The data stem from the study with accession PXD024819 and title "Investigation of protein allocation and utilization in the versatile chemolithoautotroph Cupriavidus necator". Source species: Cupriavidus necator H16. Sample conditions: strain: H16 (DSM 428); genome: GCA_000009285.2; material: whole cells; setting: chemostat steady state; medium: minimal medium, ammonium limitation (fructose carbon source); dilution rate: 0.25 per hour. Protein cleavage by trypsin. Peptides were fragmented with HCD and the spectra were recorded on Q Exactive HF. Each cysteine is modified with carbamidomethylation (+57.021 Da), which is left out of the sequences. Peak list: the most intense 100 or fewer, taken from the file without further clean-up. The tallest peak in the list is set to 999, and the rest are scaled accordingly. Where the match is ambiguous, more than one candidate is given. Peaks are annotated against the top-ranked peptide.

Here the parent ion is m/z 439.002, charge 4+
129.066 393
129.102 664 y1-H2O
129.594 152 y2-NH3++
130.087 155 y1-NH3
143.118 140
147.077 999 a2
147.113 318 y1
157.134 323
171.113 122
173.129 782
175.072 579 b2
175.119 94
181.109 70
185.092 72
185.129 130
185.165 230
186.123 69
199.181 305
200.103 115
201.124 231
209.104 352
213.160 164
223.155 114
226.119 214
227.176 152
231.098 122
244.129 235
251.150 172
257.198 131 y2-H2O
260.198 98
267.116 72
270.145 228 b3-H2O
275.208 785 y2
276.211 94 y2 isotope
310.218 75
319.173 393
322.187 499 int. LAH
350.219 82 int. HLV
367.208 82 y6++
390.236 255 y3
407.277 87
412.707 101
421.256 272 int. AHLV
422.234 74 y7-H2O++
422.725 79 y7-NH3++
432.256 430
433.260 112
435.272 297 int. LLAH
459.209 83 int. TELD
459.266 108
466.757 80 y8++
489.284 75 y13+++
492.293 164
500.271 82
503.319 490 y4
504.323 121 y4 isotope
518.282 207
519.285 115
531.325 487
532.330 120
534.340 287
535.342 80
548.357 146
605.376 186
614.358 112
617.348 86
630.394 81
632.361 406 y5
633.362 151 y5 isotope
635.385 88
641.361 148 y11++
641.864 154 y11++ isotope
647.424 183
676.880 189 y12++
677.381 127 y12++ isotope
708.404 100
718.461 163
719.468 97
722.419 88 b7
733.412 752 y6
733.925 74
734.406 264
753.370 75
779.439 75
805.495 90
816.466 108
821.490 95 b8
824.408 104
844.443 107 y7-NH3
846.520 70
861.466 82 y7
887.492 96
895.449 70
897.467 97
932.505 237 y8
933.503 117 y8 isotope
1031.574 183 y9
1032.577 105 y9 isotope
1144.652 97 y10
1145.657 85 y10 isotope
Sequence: SSLLAHLVAQTELDKK - high, 99%
Molecular formula: C77H133N21O25; Theoretical neutral mass: 1751.9781 Da; Bond coverage: 14 of 15; Protein match: DNA-binding protein (PHG287, Q7WX55); Location: 53-68; Species: Cupriavidus necator